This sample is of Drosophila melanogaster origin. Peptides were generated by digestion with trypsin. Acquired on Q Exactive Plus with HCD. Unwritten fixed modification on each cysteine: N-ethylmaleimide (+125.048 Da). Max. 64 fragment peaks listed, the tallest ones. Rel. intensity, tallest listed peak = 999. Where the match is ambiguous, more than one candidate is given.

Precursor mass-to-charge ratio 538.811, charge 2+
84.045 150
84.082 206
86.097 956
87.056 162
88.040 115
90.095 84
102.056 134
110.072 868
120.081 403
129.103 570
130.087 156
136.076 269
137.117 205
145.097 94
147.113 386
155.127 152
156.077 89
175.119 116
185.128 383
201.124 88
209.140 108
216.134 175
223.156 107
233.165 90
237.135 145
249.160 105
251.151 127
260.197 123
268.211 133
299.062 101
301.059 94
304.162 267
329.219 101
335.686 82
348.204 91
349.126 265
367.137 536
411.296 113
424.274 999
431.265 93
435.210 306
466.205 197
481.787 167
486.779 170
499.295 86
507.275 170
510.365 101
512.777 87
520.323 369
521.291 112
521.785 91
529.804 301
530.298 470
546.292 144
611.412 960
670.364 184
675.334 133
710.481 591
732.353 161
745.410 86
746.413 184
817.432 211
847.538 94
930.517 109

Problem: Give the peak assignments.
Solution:
m/z 424.274: y7^2
m/z 611.412: y5
m/z 86.097: imm(L/I)
m/z 110.072: imm(H)
m/z 710.481: y6
m/z 367.137: b3
m/z 530.298: p-NH3^2
m/z 185.128: y1
m/z 529.804: p-H2O^2
m/z 349.126: b3-H2O
m/z 466.205: b4
m/z 481.787: y8^2
m/z 87.056: a1
m/z 237.135: HV internal
m/z 88.040: imm(D)
m/z 411.296: y3
m/z 209.140: HV-CO internal
m/z 510.365: y4
m/z 847.538: y7
m/z 201.124: VT internal

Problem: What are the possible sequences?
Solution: NDHVTVILR[Label:13C(6)15N(4)] (confidence 99%)